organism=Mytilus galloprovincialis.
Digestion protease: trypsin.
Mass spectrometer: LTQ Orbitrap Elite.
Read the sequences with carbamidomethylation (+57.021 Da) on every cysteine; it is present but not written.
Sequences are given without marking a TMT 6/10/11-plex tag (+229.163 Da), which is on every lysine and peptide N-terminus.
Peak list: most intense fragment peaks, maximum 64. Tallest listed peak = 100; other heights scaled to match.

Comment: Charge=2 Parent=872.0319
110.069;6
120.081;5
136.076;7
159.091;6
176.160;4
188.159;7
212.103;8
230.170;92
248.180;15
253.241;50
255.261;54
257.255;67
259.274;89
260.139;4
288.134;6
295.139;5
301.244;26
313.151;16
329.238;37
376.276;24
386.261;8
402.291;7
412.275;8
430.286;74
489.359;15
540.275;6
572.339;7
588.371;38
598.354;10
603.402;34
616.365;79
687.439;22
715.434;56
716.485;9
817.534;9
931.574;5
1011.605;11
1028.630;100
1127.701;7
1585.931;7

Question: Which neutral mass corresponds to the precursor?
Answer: The value is 1742.049 Da, the product of (m/z − 1.00728) and 2.

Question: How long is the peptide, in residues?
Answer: The peptide has 11 residues.

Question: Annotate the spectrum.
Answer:
y1 376.28
y2 489.36
y3 603.40
y4 716.49
y5 817.53
y6 931.57
y7 1028.63
y8 1127.70
b1 329.24
b2 430.29
b3 616.37
b4 715.43
y7-NH3 1011.61
b2-H2O 412.28
b3-H2O 598.35
a1 301.24
a2 402.29
a3 588.37
a4 687.44
int PN 212.10
int TW-CO 260.14
int TW 288.13
int PNT-H2O 295.14
int PNT 313.15
int PNTIN 540.28
imm W 159.09
whole tag 230.17

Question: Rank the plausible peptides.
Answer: VTWVPNTINLK
Reliability: very strong
Other possibilities: -

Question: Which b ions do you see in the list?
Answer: b1, b2, b3 and b4.

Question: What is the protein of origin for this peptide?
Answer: Ig-like domain-containing protein (MGAL_10B019358, A0A8B6F7C7), residues 80 to 90 (shared; other genes: 1).